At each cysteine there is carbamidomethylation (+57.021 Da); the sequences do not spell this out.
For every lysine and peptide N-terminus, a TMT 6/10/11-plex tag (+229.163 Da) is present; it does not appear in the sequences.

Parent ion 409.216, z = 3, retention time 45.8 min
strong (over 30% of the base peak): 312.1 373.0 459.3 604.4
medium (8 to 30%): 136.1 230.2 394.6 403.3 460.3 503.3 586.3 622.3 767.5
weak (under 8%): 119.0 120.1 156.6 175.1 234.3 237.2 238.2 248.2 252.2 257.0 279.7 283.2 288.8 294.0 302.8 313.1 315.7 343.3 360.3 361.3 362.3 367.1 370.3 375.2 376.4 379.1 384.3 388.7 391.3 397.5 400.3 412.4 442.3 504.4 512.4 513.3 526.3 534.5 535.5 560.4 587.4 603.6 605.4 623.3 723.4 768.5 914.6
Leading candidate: ICTYFHR
Confidence: 99%
Could also be: n/a
Matched intensity: 69%
Bond coverage: 6 of 6
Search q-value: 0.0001
Source protein: Denticleless protein homolog (DTL, Q9NZJ0)
Measured neutral mass: 1224.626 Da
Interpreted peaks:
y1 175.1
y2^2 156.6
y3 459.3
y3^2 230.2
y4 622.3
y5 723.4
b1 343.3
b2 503.3
b3 604.4
b4 767.5
b5 914.6
b6^2 526.3
b3-H2O 586.3
b4-H2O^2 375.2
y2 or y4^2 312.1
parent-H2O^3 403.3
immonium F 120.1
immonium Y 136.1
y3 isotope 460.3
b2 isotope 504.4
b3-H2O isotope 587.4
b3 isotope 605.4
y4 isotope 623.3
b4 isotope 768.5

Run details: The sample analysed here came from Homo sapiens. Sample details: run type: fraction series; strain: Jurkat; material: cells; health: T-cell acute lymphoblastic leukemia cell line; time: 4 hours; tmt channels: vehicle (DMSO) x3, ALV1 1 µM, ALV2 1 µM; fraction: 17. Proteolysis was carried out with trypsin. Instrument: Orbitrap Fusion Lumos; fragmentation: CID. Fragments were measured at unit resolution, so match them within 0.5 m/z.